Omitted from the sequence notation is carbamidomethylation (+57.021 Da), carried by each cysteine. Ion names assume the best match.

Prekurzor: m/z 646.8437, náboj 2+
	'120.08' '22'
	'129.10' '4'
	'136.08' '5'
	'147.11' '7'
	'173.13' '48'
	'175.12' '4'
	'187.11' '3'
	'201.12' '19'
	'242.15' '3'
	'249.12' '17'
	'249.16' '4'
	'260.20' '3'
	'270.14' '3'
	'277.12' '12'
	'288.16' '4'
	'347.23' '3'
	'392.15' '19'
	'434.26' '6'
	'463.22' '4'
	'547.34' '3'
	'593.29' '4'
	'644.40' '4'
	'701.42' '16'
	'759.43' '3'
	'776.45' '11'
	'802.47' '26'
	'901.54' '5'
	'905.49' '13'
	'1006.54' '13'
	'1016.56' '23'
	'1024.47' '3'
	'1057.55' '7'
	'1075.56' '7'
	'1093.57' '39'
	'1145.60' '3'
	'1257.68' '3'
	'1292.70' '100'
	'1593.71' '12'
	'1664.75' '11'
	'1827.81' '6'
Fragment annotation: 802.47 y8 | 1016.56 y10 | 120.08 imm(F) | 392.15 b3 | 249.12 a2 | 701.42 y7 | 277.12 b2 | 147.11 y1 | 901.54 y9 | 644.40 y6 | 288.16 internal STV | 129.10 y1-H2O | 547.34 y5 | 260.20 y2 | 1145.60 y11 | 270.14 internal STV-H2O
Potential peptides:
#1 FEDVTGPSTVIK [strong, 90%]
Calculated mass: 1291.6660 Da
Precursor error: +5.3 ppm
Explained intensity: 34%
Cleavages seen: 9 of 11
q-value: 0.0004
Neutral mass: 1291.673 Da

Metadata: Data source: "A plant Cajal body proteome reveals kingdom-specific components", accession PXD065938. The sample originates from Nicotiana benthamiana. Experimental condition: material: leaf nuclear fractions and isolated Cajal bodies; extract: fluorescence-activated sorted nuclei and particles, crosslink reversed; method: label-free, Orbitrap Exploris 480, top20 HCD; pooled peak list. Digestion of the proteins employed trypsin. Note that fragments of known charge are reported as if singly charged.